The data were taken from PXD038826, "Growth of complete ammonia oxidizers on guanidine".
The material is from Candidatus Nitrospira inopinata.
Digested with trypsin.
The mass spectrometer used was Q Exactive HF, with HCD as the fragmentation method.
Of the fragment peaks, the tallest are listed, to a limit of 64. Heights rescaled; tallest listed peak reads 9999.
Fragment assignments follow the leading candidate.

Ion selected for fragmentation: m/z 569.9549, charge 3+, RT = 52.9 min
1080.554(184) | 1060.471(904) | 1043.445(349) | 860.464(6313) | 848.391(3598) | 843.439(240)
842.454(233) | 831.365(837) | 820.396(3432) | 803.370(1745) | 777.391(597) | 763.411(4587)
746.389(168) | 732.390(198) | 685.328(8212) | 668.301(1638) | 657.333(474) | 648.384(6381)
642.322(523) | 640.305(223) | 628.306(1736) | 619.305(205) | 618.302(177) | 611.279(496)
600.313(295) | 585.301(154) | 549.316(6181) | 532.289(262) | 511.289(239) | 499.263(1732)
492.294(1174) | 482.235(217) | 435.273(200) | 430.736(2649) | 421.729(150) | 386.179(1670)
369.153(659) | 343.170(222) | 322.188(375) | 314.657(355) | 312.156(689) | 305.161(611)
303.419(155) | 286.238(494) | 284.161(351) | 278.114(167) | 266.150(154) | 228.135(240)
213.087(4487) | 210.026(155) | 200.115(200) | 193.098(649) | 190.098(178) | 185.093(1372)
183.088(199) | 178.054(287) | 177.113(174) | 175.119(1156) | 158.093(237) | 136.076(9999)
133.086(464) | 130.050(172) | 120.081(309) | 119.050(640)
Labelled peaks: 175.119: y1, 322.188: y2, 435.273: y3, 492.294: y4, 549.316: y5, 648.384: y6, 763.411: y7, 860.464: y8, 430.736: y8^2, 1080.554: y10, 200.115: b1, 386.179: b3, 499.263: b4, 628.306: b5, 314.657: b5^2, 685.328: b6, 343.170: b6^2, 848.391: b7, 1060.471: b9, 158.093: y1-NH3, 305.161: y2-NH3, 532.289: y5-NH3, 746.389: y7-NH3, 842.454: y8-H2O, 843.439: y8-NH3, 421.729: y8-H2O^2, 369.153: b3-NH3, 482.235: b4-NH3, 611.279: b5-NH3, 668.301: b6-NH3, 831.365: b7-NH3, 1043.445: b9-NH3, 600.313: a5, 657.333: a6, 820.396: a7, 185.093: internal PD-CO, 213.087: internal PD, 228.135: internal GGL, 312.156: internal PDV, 120.081: F immonium, 136.076: Y immonium
Proposed peptide: [Carbamyl]-RADIEGYPDVGGLFR 90%
Modified residues: carbamylation on the N-terminus | Monoisotopic mass: 1706.8376 Da | Matched intensity: 90% | Bond coverage: 13 of 14 | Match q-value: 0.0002 | Source protein: Rubrerythrin (rbr, A0A0S4KSY1) | Protein's organism: Candidatus Nitrospira | Neutral mass: 1706.843 Da